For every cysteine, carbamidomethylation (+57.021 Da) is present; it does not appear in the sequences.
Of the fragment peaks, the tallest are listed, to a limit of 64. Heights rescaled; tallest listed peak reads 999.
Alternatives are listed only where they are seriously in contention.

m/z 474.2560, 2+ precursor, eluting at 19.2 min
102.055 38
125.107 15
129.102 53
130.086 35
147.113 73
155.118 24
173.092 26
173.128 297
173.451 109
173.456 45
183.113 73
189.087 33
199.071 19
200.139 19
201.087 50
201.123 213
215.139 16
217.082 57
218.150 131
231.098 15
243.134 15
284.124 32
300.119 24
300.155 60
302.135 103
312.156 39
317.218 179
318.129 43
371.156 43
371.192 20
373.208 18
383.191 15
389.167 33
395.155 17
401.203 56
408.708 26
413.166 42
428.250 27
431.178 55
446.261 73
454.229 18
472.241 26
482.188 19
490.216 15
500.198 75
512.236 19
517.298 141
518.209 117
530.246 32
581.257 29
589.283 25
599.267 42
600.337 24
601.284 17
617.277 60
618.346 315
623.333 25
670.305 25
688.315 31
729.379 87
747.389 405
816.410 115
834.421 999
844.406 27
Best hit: ISETAEVAK
Assignment confidence: confident, 99%
Mods: none; Precursor mass error: +0.3 ppm; Intensity explained: 81%; Order not fixed by the main ion series: none
Fragment annotation: immonium E at 102.055, y1-H2O at 129.102, y1-NH3 at 130.086, y1 at 147.113, int. TA at 173.092, a2 at 173.128, b2-H2O at 183.113, int. SE-CO at 189.087, int. SE-H2O at 199.071, y2-H2O at 200.139, int. AE at 201.087, b2 at 201.123, int. SE at 217.082, y2 at 218.150, int. ET at 231.098, int. ETA-H2O at 284.124, int. SET-H2O at 300.119, int. AEV at 300.155, int. ETA at 302.135, b3-H2O at 312.156, y3 at 317.218, int. SET at 318.129, int. AEVA at 371.192, int. SETA at 389.167, int. TAEV at 401.203, y8-H2O++ at 408.708, y4-H2O at 428.250, int. ETAE at 431.178, y4 at 446.261, y5 at 517.298, y6-H2O at 600.337, y6 at 618.346, y7-H2O at 729.379, y7 at 747.389, y8-H2O at 816.410, y8 at 834.421

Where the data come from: Species listed for the study: Sulfurospirillum multivorans and Sulfurospirillum cavolei NBRC 109482. Recorded for this sample: material: cells; extract: crude extract, short SDS gel cleanup. Proteins were cut into peptides with trypsin. MS instrument: Orbitrap Fusion | fragmentation: HCD.